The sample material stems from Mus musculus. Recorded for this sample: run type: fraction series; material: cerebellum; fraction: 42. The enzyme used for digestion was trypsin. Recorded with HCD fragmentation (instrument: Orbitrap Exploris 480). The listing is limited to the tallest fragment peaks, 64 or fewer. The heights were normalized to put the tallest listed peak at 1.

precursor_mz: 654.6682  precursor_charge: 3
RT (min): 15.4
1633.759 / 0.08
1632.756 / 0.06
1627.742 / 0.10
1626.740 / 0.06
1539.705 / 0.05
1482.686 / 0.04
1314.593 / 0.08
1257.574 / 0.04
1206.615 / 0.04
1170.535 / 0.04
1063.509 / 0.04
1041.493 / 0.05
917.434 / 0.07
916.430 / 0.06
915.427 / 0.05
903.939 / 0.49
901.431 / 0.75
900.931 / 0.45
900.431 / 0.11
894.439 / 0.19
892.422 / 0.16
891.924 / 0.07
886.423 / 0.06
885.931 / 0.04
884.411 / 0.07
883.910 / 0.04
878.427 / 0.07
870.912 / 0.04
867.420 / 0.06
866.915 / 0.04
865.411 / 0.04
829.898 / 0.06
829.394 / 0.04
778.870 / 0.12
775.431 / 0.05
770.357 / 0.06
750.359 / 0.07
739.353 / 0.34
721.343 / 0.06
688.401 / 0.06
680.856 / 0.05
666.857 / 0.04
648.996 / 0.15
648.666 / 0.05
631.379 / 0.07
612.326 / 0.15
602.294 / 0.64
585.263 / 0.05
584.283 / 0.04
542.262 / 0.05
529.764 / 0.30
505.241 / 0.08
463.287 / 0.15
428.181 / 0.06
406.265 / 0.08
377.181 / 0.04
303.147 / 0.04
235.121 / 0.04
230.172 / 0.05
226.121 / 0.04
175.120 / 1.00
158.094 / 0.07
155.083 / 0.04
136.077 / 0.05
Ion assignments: 175.120 -> y1, 377.181 -> y3, 505.241 -> y5, 602.294 -> y6, 739.353 -> y7, 529.764 -> y9²⁺, 750.359 -> y14²⁺, 778.870 -> y15²⁺, 406.265 -> b1, 463.287 -> b2, 631.379 -> b4, 688.401 -> b5, 775.431 -> b6, 612.326 -> b9²⁺, 680.856 -> b10²⁺, 894.439 -> b15²⁺, 158.094 -> y1-NH3, 584.283 -> y6-H2O, 585.263 -> y6-NH3, 721.343 -> y7-H2O, 878.427 -> y8-NH3, 1041.493 -> y9-NH3, 1170.535 -> y10-NH3, 1257.574 -> y11-NH3, 1314.593 -> y12-NH3, 1482.686 -> y14-NH3, 1539.705 -> y15-NH3, 770.357 -> y15-NH3²⁺, 1206.615 -> b9-NH3, 885.931 -> b15-NH3²⁺, 648.666 -> precursor-H2O³⁺, 648.996 -> precursor-NH3³⁺, 155.083 -> GP internal, 226.121 -> GPA internal, 235.121 -> HP internal, 428.181 -> PGASD internal, 136.077 -> Imm-Y
Shortlist:
  [+304.2071]-TGPAGSEYRHPGASDR (prob. 99%)
Modified residues: a TMTpro tag on the N-terminus | Calculated monoisotopic mass: 1960.9676 Da | Precursor error: +7.7 ppm | Backbone bonds with an ion: 11 of 15 | Taxon: Mus musculus | Order not fixed by the main ion series: P3-A4, Y8-R9, G12-A13, S14-D15